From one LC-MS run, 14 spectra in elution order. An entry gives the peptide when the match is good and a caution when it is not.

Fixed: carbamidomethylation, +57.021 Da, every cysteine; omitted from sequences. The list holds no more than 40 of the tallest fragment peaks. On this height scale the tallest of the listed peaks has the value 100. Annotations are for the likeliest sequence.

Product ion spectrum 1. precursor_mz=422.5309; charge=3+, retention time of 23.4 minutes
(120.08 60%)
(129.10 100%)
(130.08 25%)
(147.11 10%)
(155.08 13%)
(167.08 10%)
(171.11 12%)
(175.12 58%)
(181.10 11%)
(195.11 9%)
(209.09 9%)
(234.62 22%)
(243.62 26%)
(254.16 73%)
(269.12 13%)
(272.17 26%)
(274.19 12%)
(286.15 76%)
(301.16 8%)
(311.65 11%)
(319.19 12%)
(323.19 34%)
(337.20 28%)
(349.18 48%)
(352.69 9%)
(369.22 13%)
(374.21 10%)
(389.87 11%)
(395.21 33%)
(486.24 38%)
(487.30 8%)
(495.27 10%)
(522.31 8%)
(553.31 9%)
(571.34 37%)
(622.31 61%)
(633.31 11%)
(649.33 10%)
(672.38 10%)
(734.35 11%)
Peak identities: 175.12 [y1 +R], 349.18 [y3 +SS], 486.24 [y4 +H], 243.62 [y4++], 633.31 [y5 +F], 734.35 [y6 +T], 254.16 [b2 +RP], 234.62 [y4-H2O++], 337.20 [b3-H3PO4], 389.87 [parent-H3PO4+++], 120.08 [immonium F]
Interpretation: RPT[Phospho]PTFHSSR - 98%
Elemental formula: C51H81N18O18P | Calculated mass: 1264.5714 Da | Error: -0.4 ppm | Taxon: Homo sapiens

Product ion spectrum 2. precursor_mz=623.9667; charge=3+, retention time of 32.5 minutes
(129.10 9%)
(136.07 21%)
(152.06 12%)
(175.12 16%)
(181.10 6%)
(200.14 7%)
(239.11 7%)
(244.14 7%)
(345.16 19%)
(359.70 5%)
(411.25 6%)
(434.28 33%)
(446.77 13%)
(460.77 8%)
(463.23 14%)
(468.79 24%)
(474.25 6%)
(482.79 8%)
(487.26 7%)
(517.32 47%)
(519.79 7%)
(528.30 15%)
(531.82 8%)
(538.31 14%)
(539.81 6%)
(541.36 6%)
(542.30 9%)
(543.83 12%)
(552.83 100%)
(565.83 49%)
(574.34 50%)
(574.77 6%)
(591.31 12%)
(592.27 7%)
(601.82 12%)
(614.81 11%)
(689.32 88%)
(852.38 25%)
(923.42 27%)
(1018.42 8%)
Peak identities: 175.12 [y1 +R], 463.23 [y4 +SNS], 592.27 [y5 +E], 689.32 [y6 +P], 345.16 [y6++], 852.38 [y7 +Y], 923.42 [y8 +A], 244.14 [b2 +RS], 538.31 [b5-H3PO4], 460.77 [b9-H3PO4++], 542.30 [b10-H3PO4++], 591.31 [parent-H3PO4+++]
Interpretation: RSPS[Phospho]KPTLAYPESNSR - 60%; alternatively RS[Phospho]PSKPTLAYPESNSR - 30%; alternatively RSPSKPT[Phospho]LAYPESNSR - 5%
Too few site-determining ions to place the modification firmly.
Taxon: Homo sapiens

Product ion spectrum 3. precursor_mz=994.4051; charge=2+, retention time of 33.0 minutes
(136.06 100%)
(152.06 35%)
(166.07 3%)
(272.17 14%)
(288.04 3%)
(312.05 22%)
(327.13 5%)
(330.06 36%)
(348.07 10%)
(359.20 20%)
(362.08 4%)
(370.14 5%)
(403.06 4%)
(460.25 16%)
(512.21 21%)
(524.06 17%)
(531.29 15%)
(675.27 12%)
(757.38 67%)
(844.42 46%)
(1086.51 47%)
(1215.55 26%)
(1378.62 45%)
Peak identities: 272.17 [y2 +PR], 359.20 [y3 +S], 460.25 [y4 +T], 531.29 [y5 +A], 757.38 [y7 +PE], 844.42 [y8 +S], 1086.51 [y10 +NQ], 1215.55 [y11 +E], 1378.62 [y12 +Y], 327.13 [b4-H3PO4], 512.21 [b6-H3PO4], 675.27 [b7-H3PO4]
Interpretation: AAS[Phospho]DGQYENQSPEATSPR - 99%
Elemental formula: C77H119N24O36P | Calculated mass: 1986.7956 Da | Error: +0.0 ppm | Taxon: Homo sapiens

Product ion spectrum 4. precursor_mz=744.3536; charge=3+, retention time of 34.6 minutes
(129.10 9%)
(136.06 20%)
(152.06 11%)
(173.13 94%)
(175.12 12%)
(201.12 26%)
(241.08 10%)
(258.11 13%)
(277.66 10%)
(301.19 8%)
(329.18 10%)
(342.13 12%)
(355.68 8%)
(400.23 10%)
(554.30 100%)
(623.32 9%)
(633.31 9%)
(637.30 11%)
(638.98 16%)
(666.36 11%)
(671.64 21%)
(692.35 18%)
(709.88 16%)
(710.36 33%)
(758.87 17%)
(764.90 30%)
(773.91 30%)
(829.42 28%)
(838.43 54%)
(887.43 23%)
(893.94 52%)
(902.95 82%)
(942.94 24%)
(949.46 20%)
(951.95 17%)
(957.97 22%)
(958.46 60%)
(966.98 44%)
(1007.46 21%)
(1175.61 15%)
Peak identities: 175.12 [y1 +R], 400.23 [y4 +GPA], 554.30 [y6 +PG], 277.66 [y6++], 637.30 [y13++], 758.87 [y15++ +SR], 887.43 [y17++ +EQ], 951.95 [y18++ +E], 201.12 [b2 +SL], 329.18 [b3 +Q], 958.46 [b8], 623.32 [y7-H3PO4], 710.36 [y8-H3PO4], 355.68 [y8-H3PO4++], 1175.61 [y13-H3PO4], 666.36 [y14-H3PO4++], 709.88 [y15-H3PO4++], 773.91 [y16-H3PO4++], 838.43 [y17-H3PO4++], 902.95 [y18-H3PO4++], 942.94 [y18-H2O++], 966.98 [y19-H3PO4++], 1007.46 [y19-NH3++], 173.13 [a2], 301.19 [a3], 258.11 [QE internal]
Interpretation: SLQEEQSRPPTAVSS[Phospho]PGGPAR - 90%; alternatively SLQEEQSRPPTAVS[Phospho]SPGGPAR - 10%
Too few site-determining ions to place the modification firmly.
Elemental formula: C89H148N29O36P | Calculated mass: 2230.0379 Da | Error: +0.5 ppm | Taxon: Homo sapiens

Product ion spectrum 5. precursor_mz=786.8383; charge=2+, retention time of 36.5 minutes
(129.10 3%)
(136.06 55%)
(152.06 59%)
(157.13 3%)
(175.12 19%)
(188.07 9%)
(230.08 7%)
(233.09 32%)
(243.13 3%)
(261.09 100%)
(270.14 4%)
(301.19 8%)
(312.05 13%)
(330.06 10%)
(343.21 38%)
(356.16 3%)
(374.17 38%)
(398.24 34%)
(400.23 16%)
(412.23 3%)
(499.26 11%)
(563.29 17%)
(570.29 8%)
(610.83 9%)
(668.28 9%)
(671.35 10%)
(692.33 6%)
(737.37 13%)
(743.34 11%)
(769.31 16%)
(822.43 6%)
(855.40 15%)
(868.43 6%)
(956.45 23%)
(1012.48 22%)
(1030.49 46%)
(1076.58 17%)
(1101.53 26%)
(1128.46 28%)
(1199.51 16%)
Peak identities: 175.12 [y1 +R], 343.21 [y3 +PA], 668.28 [y6 +ASS[Phospho]], 769.31 [y7 +T], 1128.46 [y11], 1199.51 [y12 +A], 261.09 [b2 +ME], 374.17 [b3 +L], 412.23 [y4-H3PO4], 499.26 [y5-H3PO4], 570.29 [y6-H3PO4], 671.35 [y7-H3PO4], 1030.49 [y11-H3PO4], 1101.53 [y12-H3PO4], 356.16 [b3-H2O], 233.09 [a2], 243.13 [EL internal]
Interpretation: MELAGSNTTASS[Phospho]PAR - 95%
Elemental formula: C59H102N19O27PS | Calculated mass: 1571.6651 Da | Error: -1.9 ppm | Taxon: Homo sapiens

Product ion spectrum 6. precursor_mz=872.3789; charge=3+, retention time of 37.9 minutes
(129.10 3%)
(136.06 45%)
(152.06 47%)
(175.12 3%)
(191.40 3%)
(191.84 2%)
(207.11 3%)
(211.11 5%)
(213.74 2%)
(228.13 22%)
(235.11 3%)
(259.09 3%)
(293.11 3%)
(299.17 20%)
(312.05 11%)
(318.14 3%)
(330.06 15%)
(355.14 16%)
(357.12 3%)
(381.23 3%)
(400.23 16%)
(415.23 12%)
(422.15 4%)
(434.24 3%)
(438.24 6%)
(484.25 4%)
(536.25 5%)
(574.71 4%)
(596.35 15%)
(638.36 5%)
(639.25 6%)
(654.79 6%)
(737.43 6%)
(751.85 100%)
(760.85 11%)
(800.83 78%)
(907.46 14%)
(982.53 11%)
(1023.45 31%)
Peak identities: 381.23 [y3 +PHK], 438.24 [y4 +G], 638.36 [y6 +TV], 737.43 [y7 +V], 982.53 [y10 +SSA], 639.25 [b10++], 129.10 [y1-H2O]
Interpretation: QSRPCM[Oxidation]EENELY[Phospho]SSAVTVGPHK - 60%; alternatively QS[Phospho]RPCM[Oxidation]EENELYSSAVTVGPHK - 15%; alternatively QSRPCM[Oxidation]EENELYS[Phospho]SAVTVGPHK - 10%; alternatively QSRPCM[Oxidation]EENELYSS[Phospho]AVTVGPHK - 5%
Too few site-determining ions to place the modification firmly.
Taxon: Homo sapiens

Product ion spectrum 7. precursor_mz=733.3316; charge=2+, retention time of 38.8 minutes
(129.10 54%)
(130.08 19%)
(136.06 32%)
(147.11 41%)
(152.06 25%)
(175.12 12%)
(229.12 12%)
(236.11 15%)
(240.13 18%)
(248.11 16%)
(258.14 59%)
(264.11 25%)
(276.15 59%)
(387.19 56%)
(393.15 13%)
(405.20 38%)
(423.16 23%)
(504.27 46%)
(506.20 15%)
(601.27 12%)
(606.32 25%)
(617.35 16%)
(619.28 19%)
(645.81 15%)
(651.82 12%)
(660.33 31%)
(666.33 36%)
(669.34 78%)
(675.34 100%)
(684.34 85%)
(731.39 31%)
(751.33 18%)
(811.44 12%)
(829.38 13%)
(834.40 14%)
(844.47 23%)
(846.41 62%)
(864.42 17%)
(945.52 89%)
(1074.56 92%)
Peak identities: 147.11 [y1 +K], 276.15 [y2 +E], 405.20 [y3 +E], 504.27 [y4 +V], 617.35 [y5 +I], 731.39 [y6 +N], 844.47 [y7 +L], 945.52 [y8 +T], 1074.56 [y9 +E], 606.32 [y10++ +H], 129.10 [y1-H2O], 130.08 [y1-NH3], 258.14 [y2-H2O], 387.19 [y3-H2O], 423.16 [b4-H3PO4], 751.33 [b7-H3PO4], 864.42 [b8-H3PO4], 684.34 [parent-H3PO4++], 229.12 [VE internal]
Interpretation: S[Phospho]SHETLNIVEEK - 55%; alternatively SS[Phospho]HETLNIVEEK - 40%
Too few site-determining ions to place the modification firmly.
Taxon: Homo sapiens

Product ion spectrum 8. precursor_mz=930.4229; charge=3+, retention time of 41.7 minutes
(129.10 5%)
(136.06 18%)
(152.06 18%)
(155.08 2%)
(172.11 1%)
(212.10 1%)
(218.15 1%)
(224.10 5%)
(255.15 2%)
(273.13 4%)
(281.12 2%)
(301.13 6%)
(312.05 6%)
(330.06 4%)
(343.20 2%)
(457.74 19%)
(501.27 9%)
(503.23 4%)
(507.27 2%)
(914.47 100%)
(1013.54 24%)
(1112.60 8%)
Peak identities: 914.47 [y10], 457.74 [y10++], 1013.54 [y11 +V], 507.27 [y11++], 1112.60 [y12 +V], 343.20 [b3 +KVD], 503.23 [b4 +C], 255.15 [y2-NH3], 155.08 [PG internal], 212.10 [GPG internal]
Interpretation: KVDCPGPGSGAEGS[Phospho]GPGSVVPGSSGVGTPR - 25%; alternatively KVDCPGPGS[Phospho]GAEGSGPGSVVPGSSGVGTPR - 20%; alternatively KVDCPGPGSGAEGSGPGS[Phospho]VVPGSSGVGTPR - 15%
Too few site-determining ions to place the modification firmly.

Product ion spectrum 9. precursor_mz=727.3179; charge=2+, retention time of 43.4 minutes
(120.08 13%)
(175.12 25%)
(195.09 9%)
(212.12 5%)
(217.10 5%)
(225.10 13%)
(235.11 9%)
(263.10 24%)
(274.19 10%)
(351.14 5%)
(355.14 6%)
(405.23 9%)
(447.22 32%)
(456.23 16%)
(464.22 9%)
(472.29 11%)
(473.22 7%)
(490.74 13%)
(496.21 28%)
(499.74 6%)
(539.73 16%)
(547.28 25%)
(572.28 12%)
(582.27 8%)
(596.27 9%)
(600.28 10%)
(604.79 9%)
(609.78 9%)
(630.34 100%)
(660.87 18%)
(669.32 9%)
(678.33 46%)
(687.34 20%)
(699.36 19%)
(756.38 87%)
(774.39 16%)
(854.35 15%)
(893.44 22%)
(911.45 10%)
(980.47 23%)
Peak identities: 175.12 [y1 +R], 274.19 [y2 +V], 405.23 [y3 +M], 630.34 [y5 +PQ], 854.35 [y7 +GS[Phospho]], 496.21 [y8++ +H], 539.73 [y9++ +S], 596.27 [y10++ +L], 263.10 [b2 +FD], 600.28 [b5 +LSH], 699.36 [y6-H3PO4], 756.38 [y7-H3PO4], 893.44 [y8-H3PO4], 447.22 [y8-H3PO4++], 980.47 [y9-H3PO4], 490.74 [y9-H3PO4++], 547.28 [y10-H3PO4++], 604.79 [y11-H3PO4++], 582.27 [b5-H2O], 235.11 [a2], 572.28 [a5], 678.33 [parent-H3PO4++], 195.09 [HG internal], 225.10 [SH internal], 456.23 [PQMV internal], 120.08 [immonium F]
Interpretation: FDLSHGS[Phospho]PQMVR - 99%
Elemental formula: C59H93N18O21PS | Calculated mass: 1452.6221 Da | Error: -0.6 ppm | Taxon: Homo sapiens

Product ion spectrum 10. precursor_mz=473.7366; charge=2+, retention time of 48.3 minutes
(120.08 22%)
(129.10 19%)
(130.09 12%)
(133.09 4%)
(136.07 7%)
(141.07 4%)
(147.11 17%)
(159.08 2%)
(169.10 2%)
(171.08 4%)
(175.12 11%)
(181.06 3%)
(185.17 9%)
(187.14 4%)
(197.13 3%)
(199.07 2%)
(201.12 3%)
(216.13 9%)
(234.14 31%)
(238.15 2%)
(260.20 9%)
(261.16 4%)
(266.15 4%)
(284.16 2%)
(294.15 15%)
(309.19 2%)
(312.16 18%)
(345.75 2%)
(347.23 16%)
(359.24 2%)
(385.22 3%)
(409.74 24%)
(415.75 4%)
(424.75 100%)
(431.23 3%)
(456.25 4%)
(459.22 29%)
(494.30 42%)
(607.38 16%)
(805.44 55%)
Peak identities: 147.11 [y1 +K], 234.14 [y2 +S], 347.23 [y3 +L], 494.30 [y4 +F], 607.38 [y5 +I], 129.10 [y1-H2O], 130.09 [y1-NH3], 216.13 [y2-H2O], 141.07 [b2-H3PO4], 424.75 [parent-H3PO4++], 201.12 [LS internal], 261.16 [IF internal], 120.08 [immonium F]
Interpretation: AS[Phospho]TIFLSK - 65%; alternatively AST[Phospho]IFLSK - 35%
Too few site-determining ions to place the modification firmly.

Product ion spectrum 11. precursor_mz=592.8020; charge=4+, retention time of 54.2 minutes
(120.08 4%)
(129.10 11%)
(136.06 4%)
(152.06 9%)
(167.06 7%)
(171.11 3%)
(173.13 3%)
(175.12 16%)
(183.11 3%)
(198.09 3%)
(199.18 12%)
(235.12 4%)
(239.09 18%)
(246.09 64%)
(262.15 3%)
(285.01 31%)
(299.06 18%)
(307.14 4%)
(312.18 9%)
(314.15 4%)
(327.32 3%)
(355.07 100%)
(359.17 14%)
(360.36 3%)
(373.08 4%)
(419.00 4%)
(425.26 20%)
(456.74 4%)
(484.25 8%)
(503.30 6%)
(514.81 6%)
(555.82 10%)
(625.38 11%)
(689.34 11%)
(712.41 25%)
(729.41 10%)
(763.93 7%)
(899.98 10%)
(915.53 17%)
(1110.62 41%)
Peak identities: 175.12 [y1 +R], 312.18 [y2 +H], 425.26 [y3 +I], 625.38 [y5 +TV], 712.41 [y6 +S], 1110.62 [y10], 555.82 [y10++], 729.41 [y13++ +PLH], 246.09 [b2 +MN], 359.17 [b3 +I], 763.93 [y14-H3PO4++], 899.98 [y17-H3PO4++], 171.11 [LG internal], 235.12 [HP internal]
Interpretation: MNILGSQS[Phospho]PLHPSTLSTVIHR - 95%
Elemental formula: C99H167N30O33PS | Calculated mass: 2367.1770 Da | Error: +0.8 ppm | Taxon: Homo sapiens

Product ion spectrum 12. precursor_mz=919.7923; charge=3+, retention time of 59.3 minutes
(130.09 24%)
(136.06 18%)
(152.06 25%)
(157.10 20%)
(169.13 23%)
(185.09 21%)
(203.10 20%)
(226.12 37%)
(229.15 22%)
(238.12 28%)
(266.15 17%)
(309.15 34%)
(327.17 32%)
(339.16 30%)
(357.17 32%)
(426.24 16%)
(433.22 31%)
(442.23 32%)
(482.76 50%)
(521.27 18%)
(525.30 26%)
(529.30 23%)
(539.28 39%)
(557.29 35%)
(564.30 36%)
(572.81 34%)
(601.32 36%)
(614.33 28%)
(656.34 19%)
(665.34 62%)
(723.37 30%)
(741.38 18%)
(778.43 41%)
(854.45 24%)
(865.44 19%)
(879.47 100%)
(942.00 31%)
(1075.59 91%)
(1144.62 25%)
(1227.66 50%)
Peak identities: 564.30 [y5], 665.34 [y6 +T], 778.43 [y7 +L], 879.47 [y8 +T], 1075.59 [y10 +PV], 203.10 [b2 +TT], 130.09 [y1-NH3], 529.30 [y10-H2O++], 1144.62 [y11-H3PO4], 572.81 [y11-H3PO4++], 185.09 [b2-H2O], 741.38 [b8-H2O], 309.15 [PQT-H2O internal], 327.17 [PQT internal], 357.17 [TPSA internal], 525.30 [PQTVV internal], 557.29 [PSATSL internal], 656.34 [PQTVVM internal]
Interpretation: TTPSATSLPQTVVMTS[Phospho]PVTLTSQTTK - 85%
Elemental formula: C114H198N29O45PS | Calculated mass: 2756.3555 Da | Error: -0.2 ppm | Taxon: Homo sapiens

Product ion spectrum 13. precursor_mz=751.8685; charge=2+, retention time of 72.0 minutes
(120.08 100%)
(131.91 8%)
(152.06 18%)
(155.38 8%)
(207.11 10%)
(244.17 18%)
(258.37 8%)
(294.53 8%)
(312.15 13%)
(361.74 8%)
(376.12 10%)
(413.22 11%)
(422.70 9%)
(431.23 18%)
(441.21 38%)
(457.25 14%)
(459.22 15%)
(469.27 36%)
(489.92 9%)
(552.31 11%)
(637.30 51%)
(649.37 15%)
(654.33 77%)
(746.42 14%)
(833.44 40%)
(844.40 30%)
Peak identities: 244.17 [y2 +PK], 469.27 [y4 +PQ], 844.40 [y7 +PPT[Phospho]], 422.70 [y7++], 312.15 [b3 +[Gln->pyro-Glu]-QLS], 459.22 [b4 +F], 552.31 [y5-H3PO4], 649.37 [y6-H3PO4], 746.42 [y7-H3PO4], 833.44 [y8-H3PO4], 207.11 [b2-H2O], 441.21 [b4-H2O], 431.23 [a4], 120.08 [immonium F]
Interpretation: [Gln->pyro-Glu]-QLSFISPPT[Phospho]PQPK - 99%
Elemental formula: C67H104N15O22P | Calculated mass: 1501.7218 Da | Error: +0.4 ppm | Taxon: Homo sapiens

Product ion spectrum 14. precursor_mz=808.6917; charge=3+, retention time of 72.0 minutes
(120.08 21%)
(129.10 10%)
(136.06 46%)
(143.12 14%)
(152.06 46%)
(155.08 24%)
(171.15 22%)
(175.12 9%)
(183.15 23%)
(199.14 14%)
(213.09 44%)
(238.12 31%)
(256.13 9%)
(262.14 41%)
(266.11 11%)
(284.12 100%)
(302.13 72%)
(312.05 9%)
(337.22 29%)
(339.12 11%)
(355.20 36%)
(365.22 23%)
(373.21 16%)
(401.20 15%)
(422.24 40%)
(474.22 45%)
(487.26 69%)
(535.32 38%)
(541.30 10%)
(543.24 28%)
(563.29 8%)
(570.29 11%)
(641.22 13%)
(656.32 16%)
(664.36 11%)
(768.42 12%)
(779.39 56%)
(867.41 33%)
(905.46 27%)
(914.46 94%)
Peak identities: 262.14 [y2 +DK], 474.22 [y4 +PD], 641.22 [y5 +S[Phospho]], 302.13 [b3 +ETA], 401.20 [b4 +V], 129.10 [y1-H2O], 543.24 [y5-H3PO4], 656.32 [y6-H3PO4], 867.41 [y8-H3PO4], 213.09 [b2-H2O], 284.12 [b3-H2O], 373.21 [a4], 365.22 [PGPL internal], 422.24 [PGPLG internal], 535.32 [PGPLGI internal]
Interpretation: ETAVPGPLGIEDIS[Phospho]PNLS[Phospho]PDDK - 90%
Elemental formula: C98H160N24O43P2 | Calculated mass: 2423.0546 Da | Error: -0.6 ppm | Taxon: Homo sapiens

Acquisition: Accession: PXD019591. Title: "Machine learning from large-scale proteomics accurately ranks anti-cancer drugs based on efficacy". Sample source (organism): Homo sapiens. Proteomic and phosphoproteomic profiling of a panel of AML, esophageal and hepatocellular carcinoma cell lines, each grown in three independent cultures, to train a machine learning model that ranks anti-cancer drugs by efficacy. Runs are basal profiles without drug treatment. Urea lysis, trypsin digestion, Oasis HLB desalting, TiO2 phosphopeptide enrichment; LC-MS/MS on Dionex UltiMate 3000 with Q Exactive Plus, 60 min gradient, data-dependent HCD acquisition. Conditions of this sample: material: cancer cell line. The protease here was trypsin. Note that the instrument was Q Exactive Plus.